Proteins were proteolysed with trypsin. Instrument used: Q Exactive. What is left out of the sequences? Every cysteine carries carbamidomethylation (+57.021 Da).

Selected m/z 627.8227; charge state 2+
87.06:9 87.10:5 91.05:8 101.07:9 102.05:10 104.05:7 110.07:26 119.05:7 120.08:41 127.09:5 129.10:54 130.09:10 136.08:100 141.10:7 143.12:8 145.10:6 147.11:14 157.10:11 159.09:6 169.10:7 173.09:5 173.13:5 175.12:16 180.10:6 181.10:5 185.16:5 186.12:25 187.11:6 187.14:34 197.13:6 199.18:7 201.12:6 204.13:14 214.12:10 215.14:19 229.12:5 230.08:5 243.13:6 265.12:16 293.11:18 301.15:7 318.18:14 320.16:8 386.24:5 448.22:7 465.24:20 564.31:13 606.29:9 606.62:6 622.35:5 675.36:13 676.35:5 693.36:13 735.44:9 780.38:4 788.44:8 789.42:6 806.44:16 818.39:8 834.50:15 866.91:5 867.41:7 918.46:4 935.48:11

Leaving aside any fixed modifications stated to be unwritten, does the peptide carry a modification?
No, nothing to report.

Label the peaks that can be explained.
y1	147.11
y2	204.13
y3	318.18
y4	465.24
y5	564.31
y6	693.36
y7	806.44
y8	935.48
b2	157.10
b3	320.16
y1-NH3	130.09
y2-H2O	186.12
y2-NH3	187.11
y3-NH3	301.15
y4-NH3	448.22
y8-NH3	918.46
a2	129.10
internal EV-CO	201.12
internal EL-CO	215.14
internal EV	229.12
internal EL	243.13
internal YE-CO	265.12
internal YE	293.11
immonium N	87.06
immonium E	102.05
immonium F	120.08
immonium Y	136.08

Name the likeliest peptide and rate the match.
GVYELEVFNGK (confidence 99%)

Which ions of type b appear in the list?
b2 and b3.